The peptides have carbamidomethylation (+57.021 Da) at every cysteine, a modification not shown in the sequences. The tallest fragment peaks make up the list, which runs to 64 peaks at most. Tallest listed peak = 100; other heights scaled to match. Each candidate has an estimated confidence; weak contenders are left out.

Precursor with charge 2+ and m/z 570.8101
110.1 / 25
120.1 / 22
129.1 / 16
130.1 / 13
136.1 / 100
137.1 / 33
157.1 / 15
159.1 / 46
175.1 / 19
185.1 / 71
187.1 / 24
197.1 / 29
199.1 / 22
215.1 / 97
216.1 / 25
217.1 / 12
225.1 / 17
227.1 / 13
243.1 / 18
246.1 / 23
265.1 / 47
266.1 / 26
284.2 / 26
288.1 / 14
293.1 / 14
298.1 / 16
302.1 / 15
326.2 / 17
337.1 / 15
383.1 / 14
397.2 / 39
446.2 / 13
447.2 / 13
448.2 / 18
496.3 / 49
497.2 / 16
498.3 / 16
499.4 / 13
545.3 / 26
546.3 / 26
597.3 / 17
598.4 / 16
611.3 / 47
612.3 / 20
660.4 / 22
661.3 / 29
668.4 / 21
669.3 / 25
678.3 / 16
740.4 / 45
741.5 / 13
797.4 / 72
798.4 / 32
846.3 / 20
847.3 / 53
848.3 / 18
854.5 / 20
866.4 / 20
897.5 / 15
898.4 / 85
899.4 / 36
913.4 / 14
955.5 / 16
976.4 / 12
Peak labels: 185.1 (y1 +R[Label:13C(6)15N(4)]), 284.2 (y2 +V), 397.2 (y3 +L), 496.3 (y4 +V), 611.3 (y5 +D), 740.4 (y6 +E), 797.4 (y7 +G), 898.4 (y8 +T), 243.1 (b2 +EL), 225.1 (b2-H2O), 326.2 (b3-H2O), 383.1 (b4-H2O), 215.1 (a2), 497.2 (y4 iso1), 612.3 (y5 iso1), 741.5 (y6 iso1), 798.4 (y7 iso1), 899.4 (y8 iso1)
Possible sequences:
1. ELTGEDVLVR[Label:13C(6)15N(4)] - 99%
Calculated monoisotopic mass: 1139.6062 Da
Error: -0.5 ppm
Backbone bonds with an ion: 8 of 9
Protein: 26S proteasome non-ATPase regulatory subunit 5 (PSMD5, Q16401)
Organism: Homo sapiens

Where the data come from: Derived from Homo sapiens. For these measurements the instrument was Orbitrap Fusion. Fragment m/z values are accurate only to about 0.5.